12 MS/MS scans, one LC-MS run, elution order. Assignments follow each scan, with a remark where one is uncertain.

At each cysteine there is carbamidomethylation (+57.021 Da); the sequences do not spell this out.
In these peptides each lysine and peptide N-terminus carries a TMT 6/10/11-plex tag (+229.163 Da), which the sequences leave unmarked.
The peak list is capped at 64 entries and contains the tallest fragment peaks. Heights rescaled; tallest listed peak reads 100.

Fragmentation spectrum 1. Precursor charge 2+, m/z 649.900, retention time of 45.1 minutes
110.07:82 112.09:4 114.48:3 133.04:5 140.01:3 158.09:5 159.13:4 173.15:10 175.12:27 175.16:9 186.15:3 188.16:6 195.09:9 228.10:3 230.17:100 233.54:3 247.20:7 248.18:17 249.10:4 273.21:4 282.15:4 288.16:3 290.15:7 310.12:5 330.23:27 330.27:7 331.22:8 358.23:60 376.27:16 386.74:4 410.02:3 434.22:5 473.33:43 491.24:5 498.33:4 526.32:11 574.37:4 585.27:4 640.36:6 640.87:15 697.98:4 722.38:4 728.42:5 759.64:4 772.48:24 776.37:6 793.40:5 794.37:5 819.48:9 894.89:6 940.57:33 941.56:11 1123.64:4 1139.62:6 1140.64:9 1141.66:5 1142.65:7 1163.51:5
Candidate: QPAPTTPK selected as M+1
Assignment confidence: fairly confident
Mods: only the fixed ones | From protein: Proteoglycan 4 (PRG4, G3MYM8)
Marked peaks:
110.07 82 ?
112.09 4 ?
114.48 3 ?
133.04 5 ?
140.01 3 ?
158.09 5 ?
159.13 4 ?
173.15 10 ?
175.12 27 ?
175.16 9 ?
186.15 3 ?
188.16 6 ?
195.09 9 ?
228.10 3 ?
230.17 100 whole tag
233.54 3 ?
247.20 7 ?
248.18 17 ?
249.10 4 ?
273.21 4 ?
282.15 4 ?
288.16 3 ?
290.15 7 ?
310.12 5 ?
330.23 27 a1
330.27 7 ?
331.22 8 ?
358.23 60 b1
376.27 16 y1
386.74 4 y5++
410.02 3 ?
434.22 5 ?
473.33 43 y2
491.24 5 ?
498.33 4 a3
526.32 11 b3
574.37 4 y3
585.27 4 ?
640.36 6 ?
640.87 15 ?
697.98 4 ?
722.38 4 ?
728.42 5 ?
759.64 4 ?
772.48 24 y5
776.37 6 ?
793.40 5 ?
794.37 5 ?
819.48 9 ?
894.89 6 ?
940.57 33 y7
941.56 11 ?
1123.64 4 ?
1139.62 6 ?
1140.64 9 ?
1141.66 5 ?
1142.65 7 ?
1163.51 5 ?

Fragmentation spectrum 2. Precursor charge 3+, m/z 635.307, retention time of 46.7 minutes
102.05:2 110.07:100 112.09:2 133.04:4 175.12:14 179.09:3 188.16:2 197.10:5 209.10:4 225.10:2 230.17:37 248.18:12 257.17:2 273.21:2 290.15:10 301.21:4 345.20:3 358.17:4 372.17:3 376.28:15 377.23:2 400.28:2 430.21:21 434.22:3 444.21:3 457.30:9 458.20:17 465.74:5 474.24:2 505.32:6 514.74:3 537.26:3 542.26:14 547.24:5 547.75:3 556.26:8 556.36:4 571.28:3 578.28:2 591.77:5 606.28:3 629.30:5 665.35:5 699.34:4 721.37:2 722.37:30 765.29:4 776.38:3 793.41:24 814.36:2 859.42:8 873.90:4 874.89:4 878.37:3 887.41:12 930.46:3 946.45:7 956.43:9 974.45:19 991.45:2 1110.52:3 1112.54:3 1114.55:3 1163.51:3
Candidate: TCVADE(-h2o)SHAGCEK
Assignment confidence: leaning
Could also be: TCVAD(-h2o)ESHAGCEK - doubtful
The peaks do not settle the modification site.
From protein: Albumin (ALB, P02769) | Position in protein: 76-88
Marked peaks, taking the likeliest candidate:
102.05 2 imm(E)
110.07 100 imm(H)
112.09 2 ?
133.04 4 imm(C(cam))
175.12 14 ?
179.09 3 ?
188.16 2 ?
197.10 5 internal-SH-CO
209.10 4 internal-HA
225.10 2 internal-SH
230.17 37 whole tag
248.18 12 ?
257.17 2 ?
273.21 2 ?
290.15 10 ?
301.21 4 ?
345.20 3 ?
358.17 4 ?
372.17 3 ?
376.28 15 y1
377.23 2 ?
400.28 2 ?
430.21 21 ?
434.22 3 ?
444.21 3 ?
457.30 9 ?
458.20 17 ?
465.74 5 y6++
474.24 2 ?
505.32 6 y2
514.74 3 ?
537.26 3 ?
542.26 14 ?
547.24 5 ?
547.75 3 ?
556.26 8 b8++
556.36 4 ?
571.28 3 ?
578.28 2 ?
591.77 5 b9++
606.28 3 ?
629.30 5 precursor-H2O+++
665.35 5 y3
699.34 4 ?
721.37 2 ?
722.37 30 y4
765.29 4 ?
776.38 3 b5
793.41 24 y5
814.36 2 ?
859.42 8 a6
873.90 4 ?
874.89 4 ?
878.37 3 ?
887.41 12 b6
930.46 3 y6
946.45 7 a7
956.43 9 b7-H2O
974.45 19 b7
991.45 2 ?
1110.52 3 y8-H2O
1112.54 3 ?
1114.55 3 ?
1163.51 3 ?

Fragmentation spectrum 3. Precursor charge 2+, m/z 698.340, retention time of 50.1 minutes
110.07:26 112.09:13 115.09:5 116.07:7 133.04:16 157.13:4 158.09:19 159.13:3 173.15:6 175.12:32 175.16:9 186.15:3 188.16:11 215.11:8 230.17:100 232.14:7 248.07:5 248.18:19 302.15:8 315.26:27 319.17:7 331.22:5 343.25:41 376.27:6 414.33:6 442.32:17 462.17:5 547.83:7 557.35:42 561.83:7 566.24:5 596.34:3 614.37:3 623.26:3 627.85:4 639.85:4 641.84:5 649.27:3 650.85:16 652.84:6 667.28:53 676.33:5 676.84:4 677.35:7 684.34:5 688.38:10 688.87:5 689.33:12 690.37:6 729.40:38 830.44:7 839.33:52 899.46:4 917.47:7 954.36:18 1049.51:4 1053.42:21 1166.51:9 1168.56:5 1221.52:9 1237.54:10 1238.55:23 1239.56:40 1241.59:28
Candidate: LVN(deam)GDTSCSGR
Assignment confidence: confident
Mods: deamidation on N3 | From protein: CD5 molecule like (CD5L, A6QNW7) | Position in protein: 345-355
Marked peaks:
110.07 26 ?
112.09 13 imm(R-NH3)
115.09 5 ?
116.07 7 ?
133.04 16 imm(C(cam))
157.13 4 ?
158.09 19 y1-NH3
159.13 3 ?
173.15 6 ?
175.12 32 y1
175.16 9 ?
186.15 3 ?
188.16 11 ?
215.11 8 y2-NH3
230.17 100 whole tag
232.14 7 y2
248.07 5 internal-SC
248.18 19 ?
302.15 8 y3-NH3
315.26 27 a1
319.17 7 y3
331.22 5 ?
343.25 41 b1
376.27 6 ?
414.33 6 a2
442.32 17 b2
462.17 5 y4-NH3
547.83 7 ?
557.35 42 b3
561.83 7 ?
566.24 5 y5
596.34 3 ?
614.37 3 b4
623.26 3 ?
627.85 4 ?
639.85 4 ?
641.84 5 ?
649.27 3 y6-H2O
650.85 16 ?
652.84 6 ?
667.28 53 y6
676.33 5 ?
676.84 4 ?
677.35 7 ?
684.34 5 ?
688.38 10 ?
688.87 5 ?
689.33 12 precursor-H2O++
690.37 6 ?
729.40 38 b5
830.44 7 b6
839.33 52 y8
899.46 4 b7-H2O
917.47 7 b7
954.36 18 y9
1049.51 4 ?
1053.42 21 y10
1166.51 9 ?
1168.56 5 ?
1221.52 9 ?
1237.54 10 ?
1238.55 23 ?
1239.56 40 ?
1241.59 28 ?

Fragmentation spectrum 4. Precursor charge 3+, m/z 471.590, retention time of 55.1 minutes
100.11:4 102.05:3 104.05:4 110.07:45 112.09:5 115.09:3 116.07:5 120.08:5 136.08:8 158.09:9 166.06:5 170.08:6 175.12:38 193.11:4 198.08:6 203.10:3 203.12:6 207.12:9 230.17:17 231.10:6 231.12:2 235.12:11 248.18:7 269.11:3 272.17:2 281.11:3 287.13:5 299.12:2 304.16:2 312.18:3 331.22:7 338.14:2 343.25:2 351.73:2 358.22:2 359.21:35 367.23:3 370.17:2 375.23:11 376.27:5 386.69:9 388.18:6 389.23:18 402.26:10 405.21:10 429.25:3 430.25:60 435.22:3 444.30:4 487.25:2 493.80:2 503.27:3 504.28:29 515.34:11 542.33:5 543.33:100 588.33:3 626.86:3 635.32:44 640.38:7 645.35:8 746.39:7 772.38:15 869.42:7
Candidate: EACASFLARR selected as M+3
Assignment confidence: fairly confident
Mods: only the fixed ones
Marked peaks:
100.11 4 ?
102.05 3 imm(E)
104.05 4 ?
110.07 45 ?
112.09 5 imm(R-NH3)
115.09 3 ?
116.07 5 ?
120.08 5 imm(F)
136.08 8 ?
158.09 9 y1-NH3
166.06 5 ?
170.08 6 ?
175.12 38 y1
193.11 4 ?
198.08 6 ?
203.10 3 ?
203.12 6 ?
207.12 9 ?
230.17 17 whole tag
231.10 6 ?
231.12 2 ?
235.12 11 ?
248.18 7 ?
269.11 3 ?
272.17 2 ?
281.11 3 ?
287.13 5 ?
299.12 2 ?
304.16 2 ?
312.18 3 ?
331.22 7 y2
338.14 2 ?
343.25 2 ?
351.73 2 ?
358.22 2 ?
359.21 35 b1
367.23 3 ?
370.17 2 ?
375.23 11 ?
376.27 5 ?
386.69 9 ?
388.18 6 ?
389.23 18 ?
402.26 10 y3
405.21 10 ?
429.25 3 ?
430.25 60 b2
435.22 3 ?
444.30 4 ?
487.25 2 ?
493.80 2 ?
503.27 3 ?
504.28 29 ?
515.34 11 y4
542.33 5 ?
543.33 100 ?
588.33 3 ?
626.86 3 ?
635.32 44 ?
640.38 7 ?
645.35 8 ?
746.39 7 ?
772.38 15 ?
869.42 7 ?

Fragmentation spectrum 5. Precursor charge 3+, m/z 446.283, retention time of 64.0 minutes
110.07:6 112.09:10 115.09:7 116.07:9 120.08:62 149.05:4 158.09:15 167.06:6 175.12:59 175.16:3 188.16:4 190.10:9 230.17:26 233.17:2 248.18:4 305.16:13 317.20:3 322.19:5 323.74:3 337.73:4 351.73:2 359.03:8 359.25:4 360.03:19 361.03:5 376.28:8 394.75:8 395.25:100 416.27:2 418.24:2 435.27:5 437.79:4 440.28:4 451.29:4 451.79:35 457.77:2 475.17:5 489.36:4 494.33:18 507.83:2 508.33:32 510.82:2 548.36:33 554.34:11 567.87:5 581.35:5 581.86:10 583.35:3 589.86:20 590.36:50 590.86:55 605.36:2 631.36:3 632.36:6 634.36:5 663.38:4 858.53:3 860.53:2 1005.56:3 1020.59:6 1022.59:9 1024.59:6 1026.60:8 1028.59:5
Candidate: SKDLLFR
Assignment confidence: confident
Mods: only the fixed ones | From protein: Serotransferrin (TF, Q29443) | Position in protein: 652-658
Marked peaks:
110.07 6 ?
112.09 10 imm(R-NH3)
115.09 7 ?
116.07 9 ?
120.08 62 imm(F)
149.05 4 ?
158.09 15 y1-NH3
167.06 6 ?
175.12 59 y1
175.16 3 ?
188.16 4 ?
190.10 9 ?
230.17 26 whole tag
233.17 2 ?
248.18 4 ?
305.16 13 y2-NH3
317.20 3 b1
322.19 5 y2
323.74 3 ?
337.73 4 b2++
351.73 2 ?
359.03 8 ?
359.25 4 ?
360.03 19 ?
361.03 5 ?
376.28 8 ?
394.75 8 ?
395.25 100 b3++
416.27 2 ?
418.24 2 y3-NH3
435.27 5 y3
437.79 4 ?
440.28 4 precursor-H2O+++
451.29 4 ?
451.79 35 b4++
457.77 2 ?
475.17 5 ?
489.36 4 ?
494.33 18 ?
507.83 2 ?
508.33 32 b5++
510.82 2 y6++
548.36 33 y4
554.34 11 ?
567.87 5 ?
581.35 5 ?
581.86 10 ?
583.35 3 ?
589.86 20 ?
590.36 50 ?
590.86 55 ?
605.36 2 ?
631.36 3 ?
632.36 6 ?
634.36 5 ?
663.38 4 y5
858.53 3 ?
860.53 2 ?
1005.56 3 ?
1020.59 6 ?
1022.59 9 ?
1024.59 6 ?
1026.60 8 ?
1028.59 5 ?

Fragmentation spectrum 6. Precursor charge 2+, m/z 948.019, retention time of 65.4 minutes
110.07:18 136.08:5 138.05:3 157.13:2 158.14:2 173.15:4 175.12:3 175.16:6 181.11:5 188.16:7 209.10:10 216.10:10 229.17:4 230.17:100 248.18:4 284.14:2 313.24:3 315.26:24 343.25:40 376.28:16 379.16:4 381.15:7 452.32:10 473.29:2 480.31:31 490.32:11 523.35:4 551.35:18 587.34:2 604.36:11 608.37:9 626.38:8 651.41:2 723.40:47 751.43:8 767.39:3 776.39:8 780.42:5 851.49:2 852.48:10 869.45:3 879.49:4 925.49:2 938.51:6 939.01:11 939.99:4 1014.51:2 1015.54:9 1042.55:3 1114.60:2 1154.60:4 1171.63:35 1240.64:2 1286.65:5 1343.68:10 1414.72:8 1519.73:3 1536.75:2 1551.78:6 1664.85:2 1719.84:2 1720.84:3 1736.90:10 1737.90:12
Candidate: LHAGN(deam)GVYTFNNK selected as M+1
Assignment confidence: fairly confident
Mods: deamidation on N5 | From protein: Haptoglobin (HP, Q2TBU0) | Position in protein: 55-67
Marked peaks:
110.07 18 imm(H)
136.08 5 imm(Y)
138.05 3 ?
157.13 2 ?
158.14 2 ?
173.15 4 ?
175.12 3 ?
175.16 6 ?
181.11 5 internal-HA-CO
188.16 7 ?
209.10 10 internal-HA
216.10 10 ?
229.17 4 ?
230.17 100 whole tag
248.18 4 ?
284.14 2 ?
313.24 3 ?
315.26 24 a1
343.25 40 b1
376.28 16 y1
379.16 4 ?
381.15 7 internal-HAGN(deam)
452.32 10 a2
473.29 2 y2-NH3
480.31 31 b2
490.32 11 y2
523.35 4 a3
551.35 18 b3
587.34 2 y3-NH3
604.36 11 y3
608.37 9 b4
626.38 8 ?
651.41 2 ?
723.40 47 b5
751.43 8 y4
767.39 3 y12-H2O++
776.39 8 y12++
780.42 5 b6
851.49 2 a7
852.48 10 y5
869.45 3 ?
879.49 4 b7
925.49 2 ?
938.51 6 precursor-H2O++
939.01 11 precursor-NH3++
939.99 4 ?
1014.51 2 ?
1015.54 9 y6
1042.55 3 b8
1114.60 2 y7
1154.60 4 y8-NH3
1171.63 35 y8
1240.64 2 ?
1286.65 5 y9
1343.68 10 y10
1414.72 8 y11
1519.73 3 ?
1536.75 2 ?
1551.78 6 y12
1664.85 2 ?
1719.84 2 ?
1720.84 3 ?
1736.90 10 ?
1737.90 12 ?

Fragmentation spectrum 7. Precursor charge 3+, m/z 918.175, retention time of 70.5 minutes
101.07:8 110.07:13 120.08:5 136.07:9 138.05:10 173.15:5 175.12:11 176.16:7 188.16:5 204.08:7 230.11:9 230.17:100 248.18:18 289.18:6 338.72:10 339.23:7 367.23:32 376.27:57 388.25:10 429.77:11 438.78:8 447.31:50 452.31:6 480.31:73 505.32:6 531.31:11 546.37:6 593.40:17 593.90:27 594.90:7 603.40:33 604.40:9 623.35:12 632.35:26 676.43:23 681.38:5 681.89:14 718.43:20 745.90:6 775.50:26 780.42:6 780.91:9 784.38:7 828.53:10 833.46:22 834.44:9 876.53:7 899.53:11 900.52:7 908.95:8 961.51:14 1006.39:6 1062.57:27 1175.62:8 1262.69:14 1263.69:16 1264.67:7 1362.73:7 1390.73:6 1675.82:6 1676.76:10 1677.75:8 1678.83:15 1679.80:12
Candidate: HIPVVTQGSN(deam)VQSLTQDDGVAK
Assignment confidence: fairly confident
Mods: deamidation on N10 | From protein: Complement C3 (C3, Q2UVX4) | Position in protein: 385-406
Marked peaks:
101.07 8 imm(Q)
110.07 13 imm(H)
120.08 5 ?
136.07 9 ?
138.05 10 ?
173.15 5 ?
175.12 11 ?
176.16 7 ?
188.16 5 ?
204.08 7 ?
230.11 9 internal-TQ
230.17 100 whole tag
248.18 18 ?
289.18 6 b3++
338.72 10 b4++
339.23 7 ?
367.23 32 b1
376.27 57 y1
388.25 10 b5++
429.77 11 b6-H2O++
438.78 8 b6++
447.31 50 y2
452.31 6 a2
480.31 73 b2
505.32 6 ?
531.31 11 b8++
546.37 6 y3
593.40 17 ?
593.90 27 ?
594.90 7 ?
603.40 33 y4
604.40 9 ?
623.35 12 b10-H2O++
632.35 26 b10++
676.43 23 b4
681.38 5 ?
681.89 14 b11++
718.43 20 y5
745.90 6 b12++
775.50 26 b5
780.42 6 b13-H2O++
780.91 9 b13-NH3++
784.38 7 ?
828.53 10 ?
833.46 22 y6
834.44 9 ?
876.53 7 b6
899.53 11 ?
900.52 7 ?
908.95 8 ?
961.51 14 y7
1006.39 6 ?
1062.57 27 y8
1175.62 8 y9
1262.69 14 y10
1263.69 16 b10
1264.67 7 ?
1362.73 7 ?
1390.73 6 y11
1675.82 6 ?
1676.76 10 ?
1677.75 8 ?
1678.83 15 ?
1679.80 12 ?

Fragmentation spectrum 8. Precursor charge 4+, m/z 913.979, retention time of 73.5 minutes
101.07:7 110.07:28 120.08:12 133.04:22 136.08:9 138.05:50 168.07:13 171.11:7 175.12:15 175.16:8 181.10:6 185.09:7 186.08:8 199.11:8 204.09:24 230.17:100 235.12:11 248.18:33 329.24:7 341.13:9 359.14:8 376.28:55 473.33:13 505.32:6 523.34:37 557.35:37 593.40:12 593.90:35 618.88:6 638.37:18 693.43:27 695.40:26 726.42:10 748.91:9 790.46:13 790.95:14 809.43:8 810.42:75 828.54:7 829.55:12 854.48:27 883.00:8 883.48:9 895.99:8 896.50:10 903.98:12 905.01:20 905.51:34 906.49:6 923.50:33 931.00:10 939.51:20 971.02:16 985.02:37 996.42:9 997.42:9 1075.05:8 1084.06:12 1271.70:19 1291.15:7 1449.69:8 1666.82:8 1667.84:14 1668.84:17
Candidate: GHVLFRPTVSQQQTCPTCSTTLLN(deam)GDFK selected as M+1
Assignment confidence: fairly confident
Mods: deamidation on N24 | From protein: Inter-alpha-trypsin inhibitor heavy chain H1 (ITIH1, Q0VCM5) | Position in protein: 225-252
Marked peaks:
101.07 7 imm(Q)
110.07 28 imm(H)
120.08 12 imm(F)
133.04 22 imm(C(cam))
136.08 9 ?
138.05 50 ?
168.07 13 ?
171.11 7 internal-PT-CO
175.12 15 ?
175.16 8 ?
181.10 6 internal-PT-H2O
185.09 7 ?
186.08 8 ?
199.11 8 internal-PT
204.09 24 ?
230.17 100 whole tag
235.12 11 ?
248.18 33 ?
329.24 7 ?
341.13 9 internal-TCP-H2O
359.14 8 internal-TCP
376.28 55 y1
473.33 13 ?
505.32 6 ?
523.34 37 y2
557.35 37 ?
593.40 12 ?
593.90 35 ?
618.88 6 b9++
638.37 18 y3
693.43 27 ?
695.40 26 y4
726.42 10 b11++
748.91 9 ?
790.46 13 b12++
790.95 14 ?
809.43 8 ?
810.42 75 y5
828.54 7 ?
829.55 12 ?
854.48 27 b13++
883.00 8 ?
883.48 9 ?
895.99 8 b14-H2O++
896.50 10 b14-NH3++
903.98 12 ?
905.01 20 b14++
905.51 34 b14++ isotope
906.49 6 y6-NH3
923.50 33 y6
931.00 10 ?
939.51 20 ?
971.02 16 ?
985.02 37 b15++
996.42 9 ?
997.42 9 ?
1075.05 8 b17-H2O++
1084.06 12 b17++
1271.70 19 ?
1291.15 7 ?
1449.69 8 ?
1666.82 8 y13-NH3
1667.84 14 ?
1668.84 17 ?

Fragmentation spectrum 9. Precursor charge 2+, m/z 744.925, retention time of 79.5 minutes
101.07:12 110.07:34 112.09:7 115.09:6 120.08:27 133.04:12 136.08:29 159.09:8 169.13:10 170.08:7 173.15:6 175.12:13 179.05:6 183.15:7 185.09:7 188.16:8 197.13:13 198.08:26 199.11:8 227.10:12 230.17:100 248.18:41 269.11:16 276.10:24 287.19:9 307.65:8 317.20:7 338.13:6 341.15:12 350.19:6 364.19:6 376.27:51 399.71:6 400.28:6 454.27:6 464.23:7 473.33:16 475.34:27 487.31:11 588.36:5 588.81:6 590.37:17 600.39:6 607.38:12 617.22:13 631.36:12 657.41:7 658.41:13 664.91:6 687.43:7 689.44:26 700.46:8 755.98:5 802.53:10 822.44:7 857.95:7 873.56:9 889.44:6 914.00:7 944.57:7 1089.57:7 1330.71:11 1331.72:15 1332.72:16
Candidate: GLSISVTGIRPC
Assignment confidence: fairly confident
Mods: only the fixed ones | From protein: Complement component C7 (C7, Q29RQ1) | Position in protein: 827-838
Marked peaks:
101.07 12 ?
110.07 34 ?
112.09 7 imm(R-NH3)
115.09 6 ?
120.08 27 ?
133.04 12 imm(C(cam))
136.08 29 ?
159.09 8 ?
169.13 10 ?
170.08 7 ?
173.15 6 ?
175.12 13 ?
179.05 6 y1
183.15 7 ?
185.09 7 ?
188.16 8 ?
197.13 13 ?
198.08 26 ?
199.11 8 ?
227.10 12 ?
230.17 100 whole tag
248.18 41 ?
269.11 16 ?
276.10 24 y2
287.19 9 b1
307.65 8 ?
317.20 7 ?
338.13 6 ?
341.15 12 ?
350.19 6 ?
364.19 6 ?
376.27 51 ?
399.71 6 ?
400.28 6 b2
454.27 6 ?
464.23 7 ?
473.33 16 ?
475.34 27 ?
487.31 11 b3
588.36 5 ?
588.81 6 ?
590.37 17 ?
600.39 6 b4
607.38 12 b10++
617.22 13 ?
631.36 12 ?
657.41 7 ?
658.41 13 ?
664.91 6 ?
687.43 7 b5
689.44 26 ?
700.46 8 ?
755.98 5 ?
802.53 10 ?
822.44 7 ?
857.95 7 ?
873.56 9 ?
889.44 6 ?
914.00 7 ?
944.57 7 b8
1089.57 7 y10
1330.71 11 ?
1331.72 15 ?
1332.72 16 ?

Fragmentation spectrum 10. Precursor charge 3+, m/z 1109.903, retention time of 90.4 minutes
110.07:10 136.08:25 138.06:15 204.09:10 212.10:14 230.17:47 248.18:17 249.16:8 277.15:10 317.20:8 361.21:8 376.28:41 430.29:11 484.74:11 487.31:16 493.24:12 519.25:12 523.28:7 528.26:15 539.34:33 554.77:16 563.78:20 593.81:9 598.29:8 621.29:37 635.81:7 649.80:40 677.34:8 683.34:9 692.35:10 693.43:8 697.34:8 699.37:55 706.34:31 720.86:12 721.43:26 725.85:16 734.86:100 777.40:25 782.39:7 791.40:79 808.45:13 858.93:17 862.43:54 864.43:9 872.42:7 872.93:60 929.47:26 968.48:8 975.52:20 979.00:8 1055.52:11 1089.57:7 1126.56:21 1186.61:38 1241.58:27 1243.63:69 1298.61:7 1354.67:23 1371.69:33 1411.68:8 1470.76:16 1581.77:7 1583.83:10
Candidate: SLGPHSCSAN(deam)GLGLYLVQGPNLYCYK
Assignment confidence: confident
Mods: deamidation on N10 | From protein: Hemopexin (HPX, Q3SZV7) | Position in protein: 405-430
Marked peaks:
110.07 10 imm(H)
136.08 25 imm(Y)
138.06 15 ?
204.09 10 ?
212.10 14 internal-PN
230.17 47 whole tag
248.18 17 ?
249.16 8 internal-LY-CO
277.15 10 internal-LY
317.20 8 b1
361.21 8 b5++
376.28 41 y1
430.29 11 b2
484.74 11 b7++
487.31 16 b3
493.24 12 ?
519.25 12 b8-H2O++
523.28 7 ?
528.26 15 b8++
539.34 33 y2
554.77 16 b9-H2O++
563.78 20 b9++
593.81 9 y7++
598.29 8 ?
621.29 37 b10++
635.81 7 ?
649.80 40 b11++
677.34 8 ?
683.34 9 ?
692.35 10 ?
693.43 8 a5
697.34 8 b12-H2O++
699.37 55 y3
706.34 31 b12++
720.86 12 ?
721.43 26 b5
725.85 16 b13-H2O++
734.86 100 b13++
777.40 25 ?
782.39 7 b14-H2O++
791.40 79 b14++
808.45 13 b6
858.93 17 ?
862.43 54 y4
864.43 9 ?
872.42 7 ?
872.93 60 b15++
929.47 26 b16++
968.48 8 b7
975.52 20 y5
979.00 8 b17++
1055.52 11 b8
1089.57 7 y6
1126.56 21 b9
1186.61 38 y7
1241.58 27 b10
1243.63 69 y8
1298.61 7 b11
1354.67 23 y9-NH3
1371.69 33 y9
1411.68 8 b12
1470.76 16 y10
1581.77 7 ?
1583.83 10 y11

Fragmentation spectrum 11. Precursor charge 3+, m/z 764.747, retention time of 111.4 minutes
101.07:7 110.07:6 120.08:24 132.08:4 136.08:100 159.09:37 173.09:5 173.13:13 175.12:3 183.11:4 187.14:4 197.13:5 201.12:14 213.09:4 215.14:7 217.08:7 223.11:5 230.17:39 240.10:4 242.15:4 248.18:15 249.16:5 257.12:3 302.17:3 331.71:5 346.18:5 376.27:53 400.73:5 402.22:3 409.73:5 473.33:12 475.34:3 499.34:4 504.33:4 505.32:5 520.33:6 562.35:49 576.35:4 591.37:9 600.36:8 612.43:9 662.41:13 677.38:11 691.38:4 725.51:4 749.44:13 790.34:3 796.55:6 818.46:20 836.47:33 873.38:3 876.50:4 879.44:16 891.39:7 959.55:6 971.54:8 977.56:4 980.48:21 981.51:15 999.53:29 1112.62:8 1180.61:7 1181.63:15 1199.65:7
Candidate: LGVYSACKAEESCK selected as M+3
Assignment confidence: doubtful
Marked peaks:
101.07 7 ?
110.07 6 ?
120.08 24 ?
132.08 4 ?
136.08 100 imm(Y)
159.09 37 ?
173.09 5 ?
173.13 13 ?
175.12 3 ?
183.11 4 ?
187.14 4 ?
197.13 5 ?
201.12 14 ?
213.09 4 ?
215.14 7 ?
217.08 7 ?
223.11 5 ?
230.17 39 whole tag
240.10 4 ?
242.15 4 ?
248.18 15 ?
249.16 5 ?
257.12 3 ?
302.17 3 ?
331.71 5 ?
346.18 5 ?
376.27 53 y1
400.73 5 ?
402.22 3 ?
409.73 5 ?
473.33 12 ?
475.34 3 ?
499.34 4 b3
504.33 4 ?
505.32 5 ?
520.33 6 ?
562.35 49 ?
576.35 4 ?
591.37 9 ?
600.36 8 ?
612.43 9 ?
662.41 13 b4
677.38 11 ?
691.38 4 ?
725.51 4 ?
749.44 13 b5
790.34 3 ?
796.55 6 ?
818.46 20 ?
836.47 33 ?
873.38 3 ?
876.50 4 ?
879.44 16 ?
891.39 7 ?
959.55 6 ?
971.54 8 ?
977.56 4 ?
980.48 21 ?
981.51 15 ?
999.53 29 ?
1112.62 8 ?
1180.61 7 ?
1181.63 15 ?
1199.65 7 ?

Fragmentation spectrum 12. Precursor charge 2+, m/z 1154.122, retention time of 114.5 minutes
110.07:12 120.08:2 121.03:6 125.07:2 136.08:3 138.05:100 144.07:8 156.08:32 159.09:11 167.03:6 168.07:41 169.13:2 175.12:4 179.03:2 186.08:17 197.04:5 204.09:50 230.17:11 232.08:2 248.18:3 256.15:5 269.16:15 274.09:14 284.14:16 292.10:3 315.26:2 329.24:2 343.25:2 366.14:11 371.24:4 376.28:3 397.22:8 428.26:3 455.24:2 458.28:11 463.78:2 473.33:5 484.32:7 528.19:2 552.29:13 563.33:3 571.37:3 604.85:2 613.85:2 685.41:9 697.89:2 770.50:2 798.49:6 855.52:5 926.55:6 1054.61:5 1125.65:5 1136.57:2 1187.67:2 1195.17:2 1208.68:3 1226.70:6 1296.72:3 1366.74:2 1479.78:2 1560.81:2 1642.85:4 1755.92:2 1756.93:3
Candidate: LDLNLGAQATWTELPWLH
Assignment confidence: confident
Mods: only the fixed ones | From protein: Hemopexin (HPX, Q3SZV7) | Position in protein: 376-393
Marked peaks:
110.07 12 imm(H)
120.08 2 ?
121.03 6 ?
125.07 2 ?
136.08 3 ?
138.05 100 ?
144.07 8 ?
156.08 32 y1
159.09 11 imm(W)
167.03 6 ?
168.07 41 ?
169.13 2 ?
175.12 4 ?
179.03 2 ?
186.08 17 ?
197.04 5 ?
204.09 50 ?
230.17 11 whole tag
232.08 2 ?
248.18 3 ?
256.15 5 ?
269.16 15 y2
274.09 14 ?
284.14 16 ?
292.10 3 ?
315.26 2 a1
329.24 2 ?
343.25 2 b1
366.14 11 ?
371.24 4 ?
376.28 3 ?
397.22 8 internal-LPW
428.26 3 ?
455.24 2 y3
458.28 11 b2
463.78 2 ?
473.33 5 ?
484.32 7 ?
528.19 2 ?
552.29 13 y4
563.33 3 ?
571.37 3 b3
604.85 2 ?
613.85 2 ?
685.41 9 b4
697.89 2 ?
770.50 2 a5
798.49 6 b5
855.52 5 b6
926.55 6 b7
1054.61 5 b8
1125.65 5 b9
1136.57 2 ?
1187.67 2 ?
1195.17 2 ?
1208.68 3 b10-H2O
1226.70 6 b10
1296.72 3 ?
1366.74 2 ?
1479.78 2 ?
1560.81 2 ?
1642.85 4 b13
1755.92 2 ?
1756.93 3 ?

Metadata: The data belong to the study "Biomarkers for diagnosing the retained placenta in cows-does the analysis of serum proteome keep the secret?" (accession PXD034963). The biological material was derived from Bos taurus. The protease here was trypsin. The spectra were recorded on Q Exactive.